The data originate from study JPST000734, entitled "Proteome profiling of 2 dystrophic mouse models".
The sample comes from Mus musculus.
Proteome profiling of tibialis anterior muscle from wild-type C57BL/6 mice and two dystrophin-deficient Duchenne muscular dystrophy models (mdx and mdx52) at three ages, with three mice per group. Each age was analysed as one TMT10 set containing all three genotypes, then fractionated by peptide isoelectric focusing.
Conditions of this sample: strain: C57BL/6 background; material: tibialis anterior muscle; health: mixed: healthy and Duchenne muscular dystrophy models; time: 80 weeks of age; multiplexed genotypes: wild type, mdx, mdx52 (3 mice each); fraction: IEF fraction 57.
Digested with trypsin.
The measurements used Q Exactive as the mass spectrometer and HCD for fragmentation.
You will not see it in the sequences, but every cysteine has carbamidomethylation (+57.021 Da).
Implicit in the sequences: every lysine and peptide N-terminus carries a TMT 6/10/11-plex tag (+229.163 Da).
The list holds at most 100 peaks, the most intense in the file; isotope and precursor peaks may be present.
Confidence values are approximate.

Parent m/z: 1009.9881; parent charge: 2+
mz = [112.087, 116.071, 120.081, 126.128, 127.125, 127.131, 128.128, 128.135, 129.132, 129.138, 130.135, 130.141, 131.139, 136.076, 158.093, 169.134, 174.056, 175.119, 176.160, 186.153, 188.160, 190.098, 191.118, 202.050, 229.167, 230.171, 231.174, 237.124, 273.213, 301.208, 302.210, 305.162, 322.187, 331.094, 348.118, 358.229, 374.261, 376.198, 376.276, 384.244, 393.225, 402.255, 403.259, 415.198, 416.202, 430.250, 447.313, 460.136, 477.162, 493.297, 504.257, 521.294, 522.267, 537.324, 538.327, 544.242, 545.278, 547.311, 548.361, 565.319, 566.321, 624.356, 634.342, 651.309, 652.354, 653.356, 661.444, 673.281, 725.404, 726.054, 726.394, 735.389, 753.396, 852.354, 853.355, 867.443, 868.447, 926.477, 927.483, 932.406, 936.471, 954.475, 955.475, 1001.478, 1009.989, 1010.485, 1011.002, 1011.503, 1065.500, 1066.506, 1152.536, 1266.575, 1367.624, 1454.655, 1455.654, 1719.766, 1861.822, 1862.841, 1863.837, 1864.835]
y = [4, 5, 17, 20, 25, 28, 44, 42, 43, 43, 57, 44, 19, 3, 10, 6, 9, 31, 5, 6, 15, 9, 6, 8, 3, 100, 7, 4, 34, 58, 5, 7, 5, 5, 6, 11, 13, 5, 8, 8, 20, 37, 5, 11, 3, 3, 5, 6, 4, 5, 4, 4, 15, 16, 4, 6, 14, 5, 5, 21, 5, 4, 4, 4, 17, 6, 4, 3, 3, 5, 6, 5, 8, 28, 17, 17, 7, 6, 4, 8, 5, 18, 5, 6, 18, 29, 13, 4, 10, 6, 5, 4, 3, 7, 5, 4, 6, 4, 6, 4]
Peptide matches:
- ATYSTNSPVW(+31.99)EEAFR [high]
Mass error: +1.6 ppm
Matched intensity: 84%
Bonds covered: 12 of 14
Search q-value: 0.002
Source protein: Extended synaptotagmin-1 (Esyt1, Q3U7R1)
Precursor neutral mass: 2017.962 Da
Residues whose order the peaks leave open: P8-W10
Fragment annotation: tag ion 230.171, b1 301.208, tag reporter 130.135, tag reporter 128.128, tag reporter 130.141, tag reporter 129.138, tag reporter 129.132, tag reporter 128.135, b2 402.255, a1 273.213, y1 175.119, p(2+) iso1 1010.485, y6-17 852.354, tag reporter 127.131, tag reporter 127.125, b3 565.319, tag reporter 126.128, y3 393.225, tag reporter 131.139, p(2+) 1009.989, b7 954.475, y6-17 iso1 853.355, b6 867.443, b4 652.354, imm(F) 120.081, a3 537.324, y4 522.267, a2 374.261, int PVW(+31.99) 415.198, y8 1065.500, y1-17 158.093, b2-18 384.244, b5 753.396, b6 iso1 868.447, tag ion iso1 231.174, y12 1454.655, y2-17 305.162, a7 926.477, p-17(2+) 1001.478, y8 iso1 1066.506, int W(+31.99)E 348.118, b4 iso1 653.356, int PVW(+31.99)E 544.242, b2 iso1 403.259, b7-18 936.471, b3-18 547.311, b1 iso1 302.210, y12 iso1 1455.654, y3-17 376.198, b7 iso1 955.475, y9 1152.536, y2 322.187, b3 iso1 566.321, b5-18 735.389, b4-18 634.342, int W(+31.99)EE 477.162, y4-18 504.257, y10 1266.575, a7 iso1 927.483, a4 624.356, a3 iso1 538.327, y5 651.309, imm(R-17) 112.087, a5 725.404, y11 1367.624, imm(Y) 136.076, int PVW(+31.99)EE 673.281, int PVW(+31.99) iso1 416.202